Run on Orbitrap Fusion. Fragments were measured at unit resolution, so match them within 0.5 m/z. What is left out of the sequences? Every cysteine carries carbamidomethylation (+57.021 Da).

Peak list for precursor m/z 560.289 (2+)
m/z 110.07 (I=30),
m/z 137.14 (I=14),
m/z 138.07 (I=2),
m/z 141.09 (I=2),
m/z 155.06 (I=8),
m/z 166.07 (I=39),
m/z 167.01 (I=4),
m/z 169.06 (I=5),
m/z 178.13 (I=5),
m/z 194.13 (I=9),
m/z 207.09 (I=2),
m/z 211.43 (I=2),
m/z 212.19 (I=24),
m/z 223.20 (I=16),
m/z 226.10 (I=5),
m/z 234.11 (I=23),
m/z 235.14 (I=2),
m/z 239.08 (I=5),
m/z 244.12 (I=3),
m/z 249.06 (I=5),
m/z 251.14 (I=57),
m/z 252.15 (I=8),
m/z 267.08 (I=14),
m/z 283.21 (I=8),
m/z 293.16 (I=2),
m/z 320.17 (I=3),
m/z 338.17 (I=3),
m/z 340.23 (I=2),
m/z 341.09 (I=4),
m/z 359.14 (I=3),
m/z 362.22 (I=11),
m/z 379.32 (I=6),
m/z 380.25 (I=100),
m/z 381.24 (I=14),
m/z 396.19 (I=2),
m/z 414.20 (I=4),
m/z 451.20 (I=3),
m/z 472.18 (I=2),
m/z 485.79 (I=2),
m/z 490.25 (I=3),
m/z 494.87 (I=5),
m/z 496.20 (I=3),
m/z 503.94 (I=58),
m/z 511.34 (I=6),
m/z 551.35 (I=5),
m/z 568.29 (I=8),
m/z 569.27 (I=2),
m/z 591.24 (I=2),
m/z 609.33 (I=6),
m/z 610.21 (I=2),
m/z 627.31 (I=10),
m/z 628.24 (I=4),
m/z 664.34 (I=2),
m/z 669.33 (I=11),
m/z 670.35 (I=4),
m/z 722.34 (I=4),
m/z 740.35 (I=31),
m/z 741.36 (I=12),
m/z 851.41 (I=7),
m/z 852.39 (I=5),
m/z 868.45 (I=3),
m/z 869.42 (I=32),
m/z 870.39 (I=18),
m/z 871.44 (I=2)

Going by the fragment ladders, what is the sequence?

In neutral form, the 2+ precursor at m/z 560.289 has a mass of 1118.563 Da.

Reading the y ions from the C-terminus, with water plus a proton (19.018) as the start:
y? 155.06: +136.04 = a gap that this step does not resolve
y? 212.19: +57.13 = G
y? 283.21: +71.02 = A
y? 380.25: +97.04 = P
y? 511.34: +131.09 = M
y? 568.29: +56.95 = G
y? 669.33: +101.04 = T
y? 740.35: +71.02 = A
y? 869.42: +129.07 = E
Taking the last y ion from MH+ leaves 250.15 = a gap that fits H + L/I, or S + Y (order open)

b series, read from the N-terminus, beginning at a proton (1.007):
b2 251.14: +250.13 = a gap that fits H + L/I, or S + Y (order open)
b4 451.20: +200.06 = a gap that fits A + E, or L/I + S, or T + V (order open)
b6 609.33: +158.13 = a gap that fits A + S, or G + T (order open)

Combined: (250.13 Da)EATGMPAG(136.04 Da). These steps give only the mass of each gap.

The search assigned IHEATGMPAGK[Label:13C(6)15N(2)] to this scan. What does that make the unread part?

250.13: IH, 250.143 by calculation
136.04: K[Label:13C(6)15N(2)], 136.109 by calculation
The peptide's calculated mass is 1118.563 Da.

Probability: 99%
Fragment annotation: 155.06 -> y1, 212.19 -> y2, 283.21 -> y3, 380.25 -> y4, 511.34 -> y5, 568.29 -> y6, 669.33 -> y7, 740.35 -> y8, 869.42 -> y9, 503.94 -> y10²⁺, 251.14 -> b2, 451.20 -> b4, 609.33 -> b6, 137.14 -> y1-H2O, 194.13 -> y2-H2O, 851.41 -> y9-H2O, 234.11 -> b2-NH3, 591.24 -> b6-H2O, 223.20 -> a2, 362.22 -> b3-H2O or y4-H2O, 110.07 -> Imm-H, 381.24 -> y4 13C, 569.27 -> y6 13C, 610.21 -> b6 13C, 670.35 -> y7 13C, 741.36 -> y8 13C, 870.39 -> y9 13C